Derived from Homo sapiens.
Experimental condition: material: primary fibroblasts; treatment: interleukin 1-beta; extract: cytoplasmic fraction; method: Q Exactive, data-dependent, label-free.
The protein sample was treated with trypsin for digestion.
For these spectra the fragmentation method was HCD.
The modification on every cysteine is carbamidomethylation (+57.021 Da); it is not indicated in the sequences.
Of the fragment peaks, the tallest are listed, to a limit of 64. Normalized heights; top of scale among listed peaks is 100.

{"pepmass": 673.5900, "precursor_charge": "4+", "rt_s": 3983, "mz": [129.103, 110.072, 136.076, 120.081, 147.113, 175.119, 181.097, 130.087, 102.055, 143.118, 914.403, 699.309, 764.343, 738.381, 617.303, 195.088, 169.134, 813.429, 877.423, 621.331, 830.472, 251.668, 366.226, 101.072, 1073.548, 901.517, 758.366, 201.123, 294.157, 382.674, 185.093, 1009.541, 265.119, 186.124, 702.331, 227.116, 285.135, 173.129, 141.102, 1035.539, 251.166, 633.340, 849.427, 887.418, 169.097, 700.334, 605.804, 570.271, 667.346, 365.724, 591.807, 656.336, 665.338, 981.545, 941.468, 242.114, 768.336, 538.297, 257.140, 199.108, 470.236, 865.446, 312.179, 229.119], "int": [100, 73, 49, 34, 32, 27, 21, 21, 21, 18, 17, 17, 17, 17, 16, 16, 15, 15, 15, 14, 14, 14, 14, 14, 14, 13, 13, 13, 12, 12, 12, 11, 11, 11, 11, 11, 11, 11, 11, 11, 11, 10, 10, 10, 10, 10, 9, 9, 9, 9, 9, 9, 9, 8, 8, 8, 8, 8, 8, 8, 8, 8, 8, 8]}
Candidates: {"SRPEFM(ox)LPVHFYGKVEHTNTGTK": "90%"}
PTMs: oxidation on M6
Formula: C121H183N33O35S
Calculated mass: 2690.3275 Da
Mass error: +1.3 ppm
Intensity explained: 50%
From protein: Glycogen phosphorylase, liver form (PYGL, P06737)
Residues: 193-215
Organism: Homo sapiens
Residues whose order the peaks leave open: S1-E4, P8-V9, F11-V15, T18-T22
Ions assigned: 102.055 (immonium E); 110.072 (immonium H); 120.081 (immonium F); 129.103 (y1-H2O+); 130.087 (y1-NH3+); 136.076 (immonium Y); 147.113 (y1+); 227.116 (b2-NH3+); 382.674 (b6++); 470.236 (b4+); 605.804 (b10++); 617.303 (b5+); 621.331 (y6+); 758.366 (y7+); 764.343 (b6+); 813.429 (b7-CH4SO+); 849.427 (a7+); 877.423 (b7+); 887.418 (y8+); 1009.541 (b9-CH4SO+); 1073.548 (b9+)